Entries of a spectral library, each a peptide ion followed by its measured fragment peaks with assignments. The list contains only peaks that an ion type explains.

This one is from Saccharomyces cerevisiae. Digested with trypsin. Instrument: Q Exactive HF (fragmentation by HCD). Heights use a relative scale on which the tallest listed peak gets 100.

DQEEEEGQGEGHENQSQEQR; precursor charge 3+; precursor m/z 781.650
102.055 8 imm. E
175.119 10 y1
216.098 12 a2
226.082 14 b2-H2O
227.065 32 b2-NH3
241.082 33 EE-H2O internal
244.093 100 b2
259.092 23 EE internal
303.178 25 y2
355.123 8 b3-H2O
356.109 22 b3-NH3
370.126 11 EEE-H2O internal
373.134 29 b3
388.137 8 EEE internal
432.220 10 y3
484.166 7 b4-H2O
485.153 11 b4-NH3
502.175 11 b4
560.276 12 y4
578.260 9 y9++
606.773 15 y10++
647.311 22 y5
690.805 6 y12-H2O++
691.292 10 y12-NH3++
699.804 53 y12++
754.837 7 y13-H2O++
755.319 19 y13-NH3++
763.830 6 y13++
783.829 18 y14-NH3++
792.344 73 y14++
847.857 23 y15-H2O++
856.869 38 y15++
889.412 34 y7
912.383 36 y16-H2O++
921.386 39 y16++
976.904 27 y17-H2O++
985.907 40 y17++
1001.421 6 y8-NH3
1018.450 36 y8
1041.418 34 y18-H2O++
1050.428 46 y18++
1155.497 9 y9
1212.527 26 y10
1341.559 6 y11
1398.608 15 y12
Conf.: 99%

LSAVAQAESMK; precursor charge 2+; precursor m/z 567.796
101.072 7 imm. Q
102.055 15 imm. E
129.102 93 y1-H2O
130.086 39 y1-NH3
147.113 100 y1
173.129 31 a2
183.113 43 b2-H2O
201.124 31 b2
254.150 60 b3-H2O
258.144 14 SAV internal
272.161 14 b3
365.186 23 y3
494.227 13 y4
565.266 22 y5
676.293 8 y6-NH3
693.324 18 y6
764.362 64 y7
863.431 21 y8
934.465 21 y9
1021.499 19 y10
Conf.: 99%

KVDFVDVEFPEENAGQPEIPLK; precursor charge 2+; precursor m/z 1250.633
120.081 10 imm. F
129.103 28 y1-H2O
147.113 22 y1
199.108 9 PE-CO internal
211.144 12 b2-NH3
227.102 26 PE internal
343.199 18 b3
357.250 92 y3
362.171 12 VDF internal
470.338 21 y4
490.266 10 b4
561.343 18 a5
589.339 28 b5
696.433 77 y6
704.364 37 b6
775.438 15 a7
803.433 31 b7
881.504 10 y8
932.476 42 b8
1051.547 12 a9
1066.583 10 y10
1079.546 59 b9
1421.729 100 y13
1434.676 9 b12
1568.803 44 y14
1697.844 34 y15
1796.924 20 y16
1804.839 26 b16
1911.927 20 y17
2144.033 18 b19
Conf.: 99%

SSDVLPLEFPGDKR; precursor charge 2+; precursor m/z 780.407
102.055 16 imm. E
120.081 36 imm. F
175.119 33 y1
272.089 18 b3-H2O
290.098 65 b3
303.214 57 y2
340.188 17 PLE internal
361.171 32 a4
389.166 46 b4
529.786 29 y9++
572.316 16 y5
586.325 13 y10++
719.386 20 y6
848.428 14 y7
1058.565 100 y9
Conf.: 99%